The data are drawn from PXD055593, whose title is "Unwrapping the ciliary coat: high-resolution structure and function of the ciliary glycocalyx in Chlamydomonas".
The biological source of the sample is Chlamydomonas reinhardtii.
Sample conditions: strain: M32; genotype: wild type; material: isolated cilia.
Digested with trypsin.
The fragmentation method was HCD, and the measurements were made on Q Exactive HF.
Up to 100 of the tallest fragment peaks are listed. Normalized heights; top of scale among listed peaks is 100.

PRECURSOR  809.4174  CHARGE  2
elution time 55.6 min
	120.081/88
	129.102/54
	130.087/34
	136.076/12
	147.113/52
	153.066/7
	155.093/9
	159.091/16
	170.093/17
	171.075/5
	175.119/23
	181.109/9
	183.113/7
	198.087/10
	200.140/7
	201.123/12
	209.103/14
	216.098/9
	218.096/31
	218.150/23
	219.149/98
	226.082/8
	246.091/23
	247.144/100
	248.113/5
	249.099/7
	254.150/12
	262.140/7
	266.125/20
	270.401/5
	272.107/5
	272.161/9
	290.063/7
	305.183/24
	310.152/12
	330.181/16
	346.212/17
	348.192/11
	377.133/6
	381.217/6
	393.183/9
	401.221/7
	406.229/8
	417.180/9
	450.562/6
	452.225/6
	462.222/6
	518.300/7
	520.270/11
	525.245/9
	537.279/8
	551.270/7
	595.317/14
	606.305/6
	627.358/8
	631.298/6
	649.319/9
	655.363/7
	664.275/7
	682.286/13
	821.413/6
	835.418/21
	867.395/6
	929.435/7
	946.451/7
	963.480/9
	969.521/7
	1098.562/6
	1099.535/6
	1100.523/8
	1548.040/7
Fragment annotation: 147.113 y1+ | 218.150 y2+ | 305.183 y3+ | 406.229 y4+ | 520.270 y5+ | 649.319 y6+ | 835.418 y8+ | 963.480 y9+ | 1100.523 y10+ | 247.144 b2+ | 346.212 b3+ | 518.300 b5+ | 655.363 b6+ | 969.521 b9+ | 1098.562 b10+ | 129.102 y1-H2O+ | 130.087 y1-NH3+ | 200.140 y2-H2O+ | 201.123 y2-NH3+ | 631.298 y6-H2O+ | 946.451 y9-NH3+ | 219.149 a2+ | 627.358 a6+ | 181.109 AH-CO internal | 198.087 QS-H2O internal | 209.103 AH internal | 216.098 QS internal | 254.150 VTA-H2O internal | 266.125 HQ internal | 272.161 VTA internal | 310.152 TAH internal | 330.181 FVT-H2O internal | 348.192 FVT internal | 452.225 HQSV internal | 120.081 immonium F
Sequences that fit:
1. VFVTAHQSVENTSAK - 99%
Modifications: none
Calculated monoisotopic mass: 1616.8158 Da
Cleavages seen: 11 of 14
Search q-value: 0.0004
Protein's organism: Chlamydomonas reinhardtii
Stretches of unproven order: V1-F2, T4-A5, S8-V9